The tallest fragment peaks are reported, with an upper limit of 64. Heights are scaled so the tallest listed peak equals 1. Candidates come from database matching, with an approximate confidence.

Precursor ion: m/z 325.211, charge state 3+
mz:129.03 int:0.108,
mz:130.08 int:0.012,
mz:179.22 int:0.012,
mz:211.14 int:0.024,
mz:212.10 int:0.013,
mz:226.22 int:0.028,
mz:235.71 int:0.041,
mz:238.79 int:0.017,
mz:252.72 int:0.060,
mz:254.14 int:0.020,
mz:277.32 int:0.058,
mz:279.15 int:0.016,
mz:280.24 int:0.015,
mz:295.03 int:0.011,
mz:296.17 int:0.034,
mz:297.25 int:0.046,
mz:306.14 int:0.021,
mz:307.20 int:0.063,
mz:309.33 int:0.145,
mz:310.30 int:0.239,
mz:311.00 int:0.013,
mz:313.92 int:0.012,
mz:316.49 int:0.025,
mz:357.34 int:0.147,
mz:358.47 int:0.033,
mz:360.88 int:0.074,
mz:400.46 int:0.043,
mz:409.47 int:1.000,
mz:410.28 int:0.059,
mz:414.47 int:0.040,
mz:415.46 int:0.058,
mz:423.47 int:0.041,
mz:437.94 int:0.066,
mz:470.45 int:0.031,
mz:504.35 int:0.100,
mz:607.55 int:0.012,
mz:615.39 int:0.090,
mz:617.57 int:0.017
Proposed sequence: (cam)-VPLHLPLK
Est. probability: 70%
Peak identities:
ion	m/z
y7^2+	409.47
y3	357.34
b5^2+	309.33
a1 or y1-H2O	129.03
b4	504.35
y6^2+	360.88
b4^2+	252.72
y4^2+	235.71
b7^2+	414.47
y3 13C	358.47
y4	470.45
a2	226.22
b2	254.14

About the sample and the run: Species listed for the study: Mycoplasmoides genitalium G37 and Mycoplasma mycoides subsp. capri str. GM12. Stationary-phase cells grown in SP4 with maltose, PBS-washed, osmotically lysed, membranes pelleted at 36,000 x g; Rapigest, reduction/alkylation, trypsin/Lys-C digest, C18 cleanup; nanoLC C18 on Orbitrap Velos Pro, top-18 CID DDA. Recorded for this sample: strain: JCVI-Syn3A; material: membrane-enriched cell fraction; genotype: synthetic minimal genome; medium: SP4 medium with 3 mg/mL maltose; time: stationary phase; extract: trypsin/Lys-C digest, C18 cleanup. The sample was digested using trypsin. These spectra were measured on LTQ Orbitrap Velos Pro. MS2 resolution: low (0.5 m/z tolerance).